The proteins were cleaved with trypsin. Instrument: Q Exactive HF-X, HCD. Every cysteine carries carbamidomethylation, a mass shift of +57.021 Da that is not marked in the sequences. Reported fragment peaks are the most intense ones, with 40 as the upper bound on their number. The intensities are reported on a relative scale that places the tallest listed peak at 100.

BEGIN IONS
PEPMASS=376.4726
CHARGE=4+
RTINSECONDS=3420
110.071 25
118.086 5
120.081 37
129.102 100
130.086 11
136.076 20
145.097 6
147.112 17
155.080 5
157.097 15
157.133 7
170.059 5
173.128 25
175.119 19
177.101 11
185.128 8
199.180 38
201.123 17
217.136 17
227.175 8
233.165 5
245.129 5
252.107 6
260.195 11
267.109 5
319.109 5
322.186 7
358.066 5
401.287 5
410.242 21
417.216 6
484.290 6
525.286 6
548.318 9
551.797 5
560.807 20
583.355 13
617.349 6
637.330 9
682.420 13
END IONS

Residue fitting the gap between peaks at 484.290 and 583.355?
That is a gap of 99.065, so it matches valine (V) (residue mass 99.068).

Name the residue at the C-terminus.
Lysine [K].

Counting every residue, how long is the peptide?
Its length is 14 residues.

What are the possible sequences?
  GVILATEHVVSHLK (0.99)

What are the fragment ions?
- imm. H, 110.071
- a2+, 129.102
- y1-NH3+, 130.086
- y1+, 147.112
- b2+, 157.097
- internal-LA-CO, 157.133
- internal-LA, 185.128
- internal-IL-CO, 199.180
- internal-IL, 227.175
- y2+, 260.195
- internal-EH, 267.109
- y7++, 410.242
- y4+, 484.290
- y9++, 525.286
- y10-H2O++, 551.797
- y10++, 560.807
- y5+, 583.355
- y11++, 617.349
- y6+, 682.420

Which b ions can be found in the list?
b2.